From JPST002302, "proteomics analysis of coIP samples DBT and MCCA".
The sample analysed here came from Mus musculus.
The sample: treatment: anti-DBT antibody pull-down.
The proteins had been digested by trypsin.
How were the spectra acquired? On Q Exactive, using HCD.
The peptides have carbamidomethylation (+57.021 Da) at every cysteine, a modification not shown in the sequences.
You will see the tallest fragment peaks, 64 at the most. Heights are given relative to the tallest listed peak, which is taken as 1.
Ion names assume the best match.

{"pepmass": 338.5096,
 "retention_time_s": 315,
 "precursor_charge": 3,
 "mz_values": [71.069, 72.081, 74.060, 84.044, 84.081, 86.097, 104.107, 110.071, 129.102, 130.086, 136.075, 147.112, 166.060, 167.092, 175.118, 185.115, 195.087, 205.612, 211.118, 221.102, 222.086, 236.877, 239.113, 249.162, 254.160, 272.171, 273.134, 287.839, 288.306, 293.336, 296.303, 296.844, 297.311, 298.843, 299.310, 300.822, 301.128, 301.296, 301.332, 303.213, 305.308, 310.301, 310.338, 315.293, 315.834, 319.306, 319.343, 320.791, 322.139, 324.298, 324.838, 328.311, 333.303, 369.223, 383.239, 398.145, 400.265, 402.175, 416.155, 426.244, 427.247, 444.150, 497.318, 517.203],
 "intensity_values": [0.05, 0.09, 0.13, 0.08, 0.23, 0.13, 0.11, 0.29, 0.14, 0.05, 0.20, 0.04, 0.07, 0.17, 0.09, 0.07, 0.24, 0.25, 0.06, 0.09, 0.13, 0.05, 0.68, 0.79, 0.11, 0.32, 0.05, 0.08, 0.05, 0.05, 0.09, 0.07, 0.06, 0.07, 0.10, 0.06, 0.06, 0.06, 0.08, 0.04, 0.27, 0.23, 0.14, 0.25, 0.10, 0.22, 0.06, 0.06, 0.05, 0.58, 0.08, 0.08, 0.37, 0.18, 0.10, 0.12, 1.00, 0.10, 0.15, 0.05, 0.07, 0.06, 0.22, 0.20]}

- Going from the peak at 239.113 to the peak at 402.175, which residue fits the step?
  Gap 163.062: tyrosine (Y), residue mass 163.063.

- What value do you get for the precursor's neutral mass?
  Using (m/z − 1.00728) × 3, the mass is 1012.507 Da.

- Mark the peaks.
  74.06 (y1^2+), 84.08 (imm(K-NH3)), 110.07 (imm(H)), 129.10 (y1-H2O), 130.09 (y1-NH3), 136.08 (imm(Y)), 147.11 (y1), 211.12 (a2), 221.10 (b2-H2O), 239.11 (b2), 249.16 (y4^2+), 303.21 (y2), 383.24 (y3-NH3), 400.27 (y3), 402.18 (b3), 416.16 (internal-HYD), 497.32 (y4), 517.20 (b4)

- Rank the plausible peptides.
    THYDPPRK: almost certain, 99%